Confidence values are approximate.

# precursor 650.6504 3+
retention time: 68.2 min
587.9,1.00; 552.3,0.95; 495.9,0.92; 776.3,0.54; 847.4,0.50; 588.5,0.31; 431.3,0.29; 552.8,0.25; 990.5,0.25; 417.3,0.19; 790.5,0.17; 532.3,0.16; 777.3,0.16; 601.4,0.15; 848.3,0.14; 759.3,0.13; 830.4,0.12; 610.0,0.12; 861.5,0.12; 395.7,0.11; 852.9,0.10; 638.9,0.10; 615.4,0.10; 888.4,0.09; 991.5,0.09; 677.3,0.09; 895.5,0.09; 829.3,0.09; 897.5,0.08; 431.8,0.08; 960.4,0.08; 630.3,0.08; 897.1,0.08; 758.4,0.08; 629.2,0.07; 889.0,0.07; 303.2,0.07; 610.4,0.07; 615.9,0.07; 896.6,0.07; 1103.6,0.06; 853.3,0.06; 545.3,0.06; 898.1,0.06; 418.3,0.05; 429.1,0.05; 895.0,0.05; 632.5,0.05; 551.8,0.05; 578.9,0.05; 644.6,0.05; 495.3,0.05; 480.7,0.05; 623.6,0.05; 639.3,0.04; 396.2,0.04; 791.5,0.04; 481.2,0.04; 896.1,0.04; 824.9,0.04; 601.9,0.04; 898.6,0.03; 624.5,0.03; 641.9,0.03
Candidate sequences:
1. [TMTpro]-DAEGLAELAEDDNGAR (prob. 0.99)
Modified residues: a TMTpro tag on the N-terminus
Formula: C73[13C]7H129N21[15N]2O33
Calculated mass: 1948.9299 Da
Error: -0.3 ppm
Intensity explained: 72%
Bond coverage: 11 of 15
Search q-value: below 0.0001
Organism: Streptomyces formicae
Observed mass: 1948.929 Da
Annotated peaks:
y3+: 303.2
y4+: 417.3
y4+ M+1: 418.3
b6++: 431.3
y9++: 480.7
b7++: 495.9
y5+: 532.3
y10++: 545.3
b8++: 552.3
b9-H2O++: 578.9
b9++: 587.9
y6-H2O+: 629.2
y6-NH3+: 630.3
b4+: 677.3
y7-NH3+: 759.3
y7+: 776.3
y7+ M+1: 777.3
b5+: 790.5
b5+ M+1: 791.5
y8-H2O+: 829.3
y8-NH3+: 830.4
y8+: 847.4
y8+ M+1: 848.3
b14++: 852.9
b6+: 861.5
b15++: 888.4
y9+: 960.4
b7+: 990.5
b7+ M+1: 991.5
b8+: 1103.6

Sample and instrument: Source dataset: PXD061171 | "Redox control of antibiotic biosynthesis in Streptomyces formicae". Source organism: Streptomyces formicae. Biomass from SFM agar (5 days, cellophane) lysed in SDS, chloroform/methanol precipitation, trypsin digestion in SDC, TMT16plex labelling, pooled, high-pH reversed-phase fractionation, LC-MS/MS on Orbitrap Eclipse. Sample conditions: material: whole-cell biomass; medium: SFM agar; time: 5 days growth. Digestion enzyme: trypsin. MS/MS on Orbitrap Eclipse, fragmentation by CID. Expect fragment mass errors of up to 0.5 m/z.